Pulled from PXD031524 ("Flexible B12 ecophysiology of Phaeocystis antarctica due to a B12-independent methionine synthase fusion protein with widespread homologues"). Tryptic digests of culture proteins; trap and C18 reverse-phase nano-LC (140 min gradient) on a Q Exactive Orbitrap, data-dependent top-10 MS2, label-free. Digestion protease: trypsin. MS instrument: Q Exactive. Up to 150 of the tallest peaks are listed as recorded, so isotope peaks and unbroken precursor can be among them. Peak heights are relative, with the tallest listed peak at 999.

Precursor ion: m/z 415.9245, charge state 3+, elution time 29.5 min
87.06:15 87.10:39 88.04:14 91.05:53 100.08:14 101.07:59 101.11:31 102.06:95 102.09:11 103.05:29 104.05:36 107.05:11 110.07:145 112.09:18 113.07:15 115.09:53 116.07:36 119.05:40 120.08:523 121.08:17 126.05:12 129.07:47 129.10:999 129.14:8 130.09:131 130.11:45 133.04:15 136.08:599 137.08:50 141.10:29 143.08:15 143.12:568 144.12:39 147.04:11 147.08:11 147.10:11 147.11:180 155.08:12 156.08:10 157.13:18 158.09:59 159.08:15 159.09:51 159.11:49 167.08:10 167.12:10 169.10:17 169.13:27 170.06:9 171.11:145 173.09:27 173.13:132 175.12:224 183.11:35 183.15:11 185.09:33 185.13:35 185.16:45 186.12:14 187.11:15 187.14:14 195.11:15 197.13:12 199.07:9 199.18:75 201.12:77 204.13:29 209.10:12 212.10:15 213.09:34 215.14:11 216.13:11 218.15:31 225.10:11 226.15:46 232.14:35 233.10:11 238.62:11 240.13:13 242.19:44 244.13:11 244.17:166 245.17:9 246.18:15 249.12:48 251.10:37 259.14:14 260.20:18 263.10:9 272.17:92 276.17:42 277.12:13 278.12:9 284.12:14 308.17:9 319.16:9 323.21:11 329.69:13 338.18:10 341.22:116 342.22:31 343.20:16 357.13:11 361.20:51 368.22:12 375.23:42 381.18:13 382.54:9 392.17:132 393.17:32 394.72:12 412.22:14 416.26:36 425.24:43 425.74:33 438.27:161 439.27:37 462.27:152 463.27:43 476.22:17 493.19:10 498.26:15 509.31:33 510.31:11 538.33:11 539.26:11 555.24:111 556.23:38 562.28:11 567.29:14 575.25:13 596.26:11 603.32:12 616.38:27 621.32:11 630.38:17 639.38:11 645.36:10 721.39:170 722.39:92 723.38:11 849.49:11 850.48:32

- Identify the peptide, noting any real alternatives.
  {"AVLLKPDAPPPK": 0.99}

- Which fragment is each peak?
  [(88.04, "immonium D"), (101.11, "immonium K"), (129.10, "y1-H2O+"), (130.09, "y1-NH3+"), (130.11, "y1-H2O+ isotope"), (143.12, "a2+"), (144.12, "a2+ isotope"), (147.11, "y1+"), (171.11, "b2+"), (226.15, "y2-H2O+"), (244.17, "y2+"), (245.17, "y2+ isotope"), (284.12, "int. PDA"), (323.21, "y3-H2O+"), (341.22, "y3+"), (342.22, "y3+ isotope"), (361.20, "y7++"), (381.18, "int. PDAP"), (412.22, "int. KPDA"), (425.24, "y8++"), (425.74, "y8++ isotope"), (438.27, "y4+"), (439.27, "y4+ isotope"), (509.31, "y5+"), (510.31, "y5+ isotope"), (538.33, "y10++"), (721.39, "y7+"), (722.39, "y7+ isotope"), (849.49, "y8+")]

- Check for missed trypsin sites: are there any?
  No, none.

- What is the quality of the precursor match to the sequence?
  Referenced to the computed m/z of 415.9237, the error is +1.9 ppm.

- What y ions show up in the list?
  y1, y2, y3, y4, y5, y7, y8 and y10.